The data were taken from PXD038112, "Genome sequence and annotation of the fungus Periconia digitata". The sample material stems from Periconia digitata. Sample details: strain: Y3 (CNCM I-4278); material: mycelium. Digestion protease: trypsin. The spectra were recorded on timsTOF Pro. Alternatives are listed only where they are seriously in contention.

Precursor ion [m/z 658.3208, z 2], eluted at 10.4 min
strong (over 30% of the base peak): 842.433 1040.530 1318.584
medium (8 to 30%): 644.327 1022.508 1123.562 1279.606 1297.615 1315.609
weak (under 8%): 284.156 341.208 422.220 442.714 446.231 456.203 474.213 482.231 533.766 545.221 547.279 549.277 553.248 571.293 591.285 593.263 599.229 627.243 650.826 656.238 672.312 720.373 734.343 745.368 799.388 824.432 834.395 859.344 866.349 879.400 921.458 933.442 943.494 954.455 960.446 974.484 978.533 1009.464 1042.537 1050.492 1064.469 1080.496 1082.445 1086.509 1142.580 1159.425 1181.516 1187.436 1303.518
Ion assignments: 446.231 y4 | 547.279 y5 | 644.327 y6 | 745.368 y7 | 842.433 y8 | 943.494 y9 | 1040.530 y10 | 571.293 y11(2+) | 474.213 b5 | 672.312 b7 | 824.432 y8-H2O | 1022.508 y10-H2O | 1123.562 y11-H2O | 456.203 b5-H2O | 553.248 b6-H2O
ID: SSTPTPTPTPSSR
Probability correct: 99%
Calculated monoisotopic mass: 1314.6416 Da; Precursor mass error: -11.0 ppm; Explained intensity: 41%; Cleavages seen: 8 of 12; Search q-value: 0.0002; Protein match: Nudix hydrolase domain-containing protein (PDIGIT_LOCUS10380, A0A9W4UJT2); Organism: Periconia digitata; Observed mass: 1314.627 Da